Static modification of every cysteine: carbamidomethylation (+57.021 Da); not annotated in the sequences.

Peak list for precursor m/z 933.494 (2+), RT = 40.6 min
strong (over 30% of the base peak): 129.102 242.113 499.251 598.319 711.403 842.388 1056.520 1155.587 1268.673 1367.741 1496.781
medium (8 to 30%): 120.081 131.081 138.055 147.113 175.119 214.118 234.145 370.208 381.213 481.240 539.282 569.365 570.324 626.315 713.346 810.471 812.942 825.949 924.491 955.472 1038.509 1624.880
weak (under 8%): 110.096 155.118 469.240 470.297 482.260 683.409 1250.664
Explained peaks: 147.11 y_1 +K; 234.15 y_2 +S; 381.21 y_3 +F; 482.26 y_4 +T; 539.28 y_5 +G; 626.32 y_6 +S; 713.35 y_7 +S; 842.39 y_8 +E; 955.47 y_9 +I; 1056.52 y_10 +T; 1155.59 y_11 +V; 1268.67 y_12 +L; 1367.74 y_13 +V; 1496.78 y_14 +E; 1624.88 y_15 +K; 812.94 y_15^2; 242.11 b_2 +(+26)-SQ; 370.21 b_3 +K; 499.25 b_4 +E; 598.32 b_5 +V; 711.40 b_6 +L; 810.47 b_7 +V; 129.10 y_1-H2O; 1038.51 y_10-H2O; 1250.66 y_12-H2O; 481.24 b_4-H2O; 214.12 a_2; 570.32 a_5; 683.41 a_6; 924.49 precursor-H2O^2; 470.30 KEVL internal; 120.08 F immonium
Best match: (+26)-SQKEVLVTIESSGTFSK (confidence 85%); else something unlisted (confidence 15%)
Theoretical neutral mass: 1864.9782 Da; Intensity explained: 91%; Backbone bonds with an ion: 15 of 16; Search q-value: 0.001; Protein match: Pregnancy zone protein (Pzp, Q61838); Taxon: Mus musculus; Precursor neutral mass: 1864.973 Da; Order not shown by the fragments: S1-Q2

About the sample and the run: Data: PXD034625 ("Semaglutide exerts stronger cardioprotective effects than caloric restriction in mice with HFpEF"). The biological source of the sample is Mus musculus. Recorded for this sample: material: blood plasma. Digestion of the proteins employed trypsin. The fragments were produced by HCD.